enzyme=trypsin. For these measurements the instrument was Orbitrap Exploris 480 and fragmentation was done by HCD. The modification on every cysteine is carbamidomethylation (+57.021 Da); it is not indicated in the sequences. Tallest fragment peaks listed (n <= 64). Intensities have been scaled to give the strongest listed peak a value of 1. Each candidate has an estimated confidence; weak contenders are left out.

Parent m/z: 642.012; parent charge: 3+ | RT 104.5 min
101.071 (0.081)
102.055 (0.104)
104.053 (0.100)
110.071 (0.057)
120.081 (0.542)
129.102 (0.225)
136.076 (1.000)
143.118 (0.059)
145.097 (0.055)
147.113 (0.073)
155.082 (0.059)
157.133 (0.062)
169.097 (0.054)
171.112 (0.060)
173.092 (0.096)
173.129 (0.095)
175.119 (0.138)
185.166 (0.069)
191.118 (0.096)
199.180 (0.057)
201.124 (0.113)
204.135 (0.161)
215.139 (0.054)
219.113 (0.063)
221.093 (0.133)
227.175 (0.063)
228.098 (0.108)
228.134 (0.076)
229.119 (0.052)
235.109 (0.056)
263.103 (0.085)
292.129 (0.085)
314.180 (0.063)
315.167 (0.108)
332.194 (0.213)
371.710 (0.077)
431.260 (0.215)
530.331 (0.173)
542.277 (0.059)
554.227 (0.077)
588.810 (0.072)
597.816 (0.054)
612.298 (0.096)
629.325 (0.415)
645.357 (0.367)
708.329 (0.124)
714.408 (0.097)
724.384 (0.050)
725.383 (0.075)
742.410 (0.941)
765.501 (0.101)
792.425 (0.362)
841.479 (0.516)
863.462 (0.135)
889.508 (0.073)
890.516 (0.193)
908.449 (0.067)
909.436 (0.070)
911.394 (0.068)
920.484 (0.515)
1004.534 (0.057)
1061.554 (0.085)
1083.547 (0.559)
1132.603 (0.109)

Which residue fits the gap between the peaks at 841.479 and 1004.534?
The difference is 163.055, which corresponds to tyrosine (Y), residue mass 163.063.

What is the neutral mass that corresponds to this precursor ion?
1923.014 Da, the result of (m/z minus 1.00728) times 3.

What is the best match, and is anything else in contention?
KSVAENIVYGAFDVVQGK, 99%

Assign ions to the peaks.
101.07 [imm. Q], 102.06 [imm. E], 120.08 [imm. F], 129.10 [y1-H2O], 136.08 [imm. Y], 143.12 [int VA-CO], 147.11 [y1], 171.11 [int VA], 191.12 [int AF-CO], 204.14 [y2], 219.11 [int AF], 221.09 [int YG], 228.13 [int NI], 235.11 [int FD-CO], 263.10 [int FD], 292.13 [int YGA], 314.18 [y6-H2O^2+], 315.17 [b6^2+], 332.19 [y3], 371.71 [b7^2+], 431.26 [y4], 530.33 [y5], 542.28 [y10^2+], 612.30 [b6-NH3], 629.33 [b6], 645.36 [y6], 725.38 [b7-NH3], 742.41 [b7], 792.43 [y7], 841.48 [b8], 863.46 [y8], 920.48 [y9], 1004.53 [b9], 1061.55 [b10], 1083.55 [y10], 1132.60 [b11]

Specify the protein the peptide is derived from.
Small ribosomal subunit protein uS7 (rpsG, Q1MIE5, Rhizobium johnstonii), residues 36 to 53; number of other genes with the same peptide: 1.